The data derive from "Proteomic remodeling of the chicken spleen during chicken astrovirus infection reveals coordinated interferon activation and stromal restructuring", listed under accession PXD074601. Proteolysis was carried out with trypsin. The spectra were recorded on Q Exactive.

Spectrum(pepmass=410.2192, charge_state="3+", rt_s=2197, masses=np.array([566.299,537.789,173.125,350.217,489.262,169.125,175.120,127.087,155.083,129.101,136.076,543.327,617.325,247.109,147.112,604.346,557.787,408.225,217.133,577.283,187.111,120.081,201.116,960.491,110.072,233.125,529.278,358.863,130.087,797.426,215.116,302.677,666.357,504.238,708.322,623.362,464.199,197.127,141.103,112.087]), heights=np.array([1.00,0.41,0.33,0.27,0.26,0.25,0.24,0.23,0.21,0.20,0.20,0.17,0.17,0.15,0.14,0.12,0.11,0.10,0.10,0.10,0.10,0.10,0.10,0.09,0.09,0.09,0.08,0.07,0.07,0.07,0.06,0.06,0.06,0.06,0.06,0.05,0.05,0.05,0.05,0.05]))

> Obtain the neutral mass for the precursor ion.
The calculation (m/z − 1.00728) × 3 returns 1227.636 Da.

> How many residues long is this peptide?
It has 11 residues.

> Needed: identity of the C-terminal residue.
R (arginine).

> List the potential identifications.
PGPYDRPGLTR
Confidence: almost certain
Runners-up: none found

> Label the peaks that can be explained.
112.087 (R-NH3 immonium), 127.087 (a2+), 136.076 (Y immonium), 155.083 (b2+), 175.120 (y1+), 350.217 (y6++), 358.863 (y9+++), 489.262 (y8++), 529.278 (y9-NH3++), 537.789 (y9++), 543.327 (y5+), 557.787 (y10-NH3++), 566.299 (y10++), 797.426 (y7-NH3+), 960.491 (y8-NH3+)